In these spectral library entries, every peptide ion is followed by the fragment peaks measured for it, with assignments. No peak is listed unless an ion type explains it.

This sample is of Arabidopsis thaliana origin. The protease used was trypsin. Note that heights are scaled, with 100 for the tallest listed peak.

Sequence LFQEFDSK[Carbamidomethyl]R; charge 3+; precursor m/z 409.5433
175.1181 40 y1
224.1364 33 y3^2
230.1125 10 internal QE-28
233.1639 82 a2
240.0971 11 internal QE-18
258.1071 10 internal QE
261.1590 12 b2
263.1019 8 internal FD
276.1335 33 internal FQ
355.1836 16 y5^2
360.2347 8 y2
405.1753 8 internal FQE
430.2407 5 y3-17
447.2664 67 y3
474.7294 69 y7-18^2
475.2256 100 y7-17^2
483.7360 9 y7^2
544.2776 4 y4-18
557.2682 13 y8^2
557.7704 16 y8^2 13C
562.2932 60 y4
709.3613 68 y5
820.3976 8 y6-18
838.4030 71 y6
949.4333 11 y7-17
966.4581 6 y7
Reliability: very likely, 90%